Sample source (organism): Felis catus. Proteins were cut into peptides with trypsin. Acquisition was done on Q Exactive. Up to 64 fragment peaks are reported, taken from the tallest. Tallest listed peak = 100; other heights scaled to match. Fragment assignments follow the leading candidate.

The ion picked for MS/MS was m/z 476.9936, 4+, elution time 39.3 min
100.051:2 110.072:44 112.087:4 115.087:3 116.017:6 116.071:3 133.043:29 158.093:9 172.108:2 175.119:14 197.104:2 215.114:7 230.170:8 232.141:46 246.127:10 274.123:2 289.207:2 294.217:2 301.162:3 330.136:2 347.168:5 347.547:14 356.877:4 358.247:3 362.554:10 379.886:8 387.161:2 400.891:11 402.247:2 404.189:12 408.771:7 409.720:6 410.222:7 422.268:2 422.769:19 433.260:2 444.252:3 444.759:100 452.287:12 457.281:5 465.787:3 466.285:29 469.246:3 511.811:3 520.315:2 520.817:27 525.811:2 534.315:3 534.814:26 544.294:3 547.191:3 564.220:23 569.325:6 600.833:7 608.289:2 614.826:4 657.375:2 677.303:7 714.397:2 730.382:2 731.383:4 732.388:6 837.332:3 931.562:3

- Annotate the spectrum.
  110.072 Imm-H, 112.087 Imm-R-17, 133.043 Imm-C(cam), 158.093 y1-17, 175.119 y1, 215.114 y2-17, 230.170 tag ion, 232.141 y2, 246.127 internal-C(+57.02)I-28, 274.123 internal-C(+57.02)I, 294.217 b1^2+, 347.168 y3, 356.877 b5^3+, 358.247 b2^2+, 387.161 y4-17, 404.189 y4, 410.222 b6^3+, 422.769 b3^2+, 457.281 b4-18^2+, 466.285 b4^2+, 525.811 b5-18^2+, 534.814 b5^2+, 547.191 y5-17, 564.220 y5, 614.826 b6^2+, 677.303 y6, 837.332 y7, 931.562 b4

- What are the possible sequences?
  (+229.16)-K(+229.16)QESHC(+57.02)IC(+57.02)GN(+0.98)GR (prob. 99%)

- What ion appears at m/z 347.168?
  At m/z 347.168 the ion is y3, which denotes the last 3 residues (NGR), charge 1+.

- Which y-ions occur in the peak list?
  y1, y2, y3, y4, y5, y6 and y7.

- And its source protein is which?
  Alpha-2-macroglobulin (A2M, A0ABI7YCN6), residues 832 to 843.

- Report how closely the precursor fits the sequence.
  Error +2.9 ppm vs. calculated m/z 476.9922.